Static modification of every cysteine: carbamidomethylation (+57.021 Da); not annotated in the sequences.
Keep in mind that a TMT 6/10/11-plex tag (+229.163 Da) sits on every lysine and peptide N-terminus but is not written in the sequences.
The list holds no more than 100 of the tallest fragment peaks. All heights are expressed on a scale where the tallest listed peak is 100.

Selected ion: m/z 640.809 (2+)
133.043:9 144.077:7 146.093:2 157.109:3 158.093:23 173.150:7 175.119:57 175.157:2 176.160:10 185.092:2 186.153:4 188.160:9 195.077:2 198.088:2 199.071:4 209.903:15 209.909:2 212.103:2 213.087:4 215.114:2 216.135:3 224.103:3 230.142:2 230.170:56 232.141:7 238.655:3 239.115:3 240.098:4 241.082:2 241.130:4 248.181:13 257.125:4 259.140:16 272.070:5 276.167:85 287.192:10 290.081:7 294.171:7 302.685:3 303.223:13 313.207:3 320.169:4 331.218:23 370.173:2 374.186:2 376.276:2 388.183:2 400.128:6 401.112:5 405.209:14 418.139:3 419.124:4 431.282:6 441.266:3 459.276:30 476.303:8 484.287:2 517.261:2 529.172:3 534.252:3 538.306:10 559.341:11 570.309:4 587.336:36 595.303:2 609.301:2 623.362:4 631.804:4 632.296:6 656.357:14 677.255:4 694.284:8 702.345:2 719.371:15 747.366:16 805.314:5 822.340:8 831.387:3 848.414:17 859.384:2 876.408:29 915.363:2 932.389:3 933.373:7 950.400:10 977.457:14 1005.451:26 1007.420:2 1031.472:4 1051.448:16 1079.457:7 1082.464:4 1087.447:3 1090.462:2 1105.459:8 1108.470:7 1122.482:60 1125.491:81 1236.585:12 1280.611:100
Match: TQQCEETR - near certain, 99%
Chemical formula: C47[13C]4H86N15[15N]O20S | Peptide ends: one end was not made by the enzyme | Stretches of unproven order: none
Explained peaks:
y1 175.119
y2 276.167
y3 405.209
y4 534.252
y5 694.284
y6 822.340
y7 950.400
b1 331.218
b2 459.276
b3 587.336
b4 747.366
b5 876.408
b6 1005.451
y1-H2O 157.109
y1-NH3 158.093
y2-NH3 259.140
y3-NH3 388.183
y5-NH3 677.255
y6-NH3 805.314
y7-H2O 932.389
y7-NH3 933.373
b2-H2O 441.266
b3-NH3 570.309
b5-NH3 859.384
a1 303.223
a2 431.282
a3 559.341
a4 719.371
a5 848.414
a6 977.457
p-H2O^2 631.804
p-NH3^2 632.296
p 1280.611
QQ internal 257.125
CE-H2O internal 272.070
CE internal 290.081
QCE-H2O internal 400.128
CEE-H2O internal 401.112
QCE internal 418.139
CEE internal 419.124
imm. C(cam) 133.043
cleaved tag 230.170

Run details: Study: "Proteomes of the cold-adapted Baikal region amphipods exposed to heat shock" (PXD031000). Sample conditions: organism: Eulimnogammarus cyaneus; material: whole body; mixed conditions: heat shock (24.6 °C, 24 h), control 6 °C before and after exposition, pooled reference. Enzyme used for proteolysis: trypsin. For these measurements the instrument was Q Exactive. Fragment m/z values are singly charged equivalents where a charge could be assigned, and as recorded otherwise.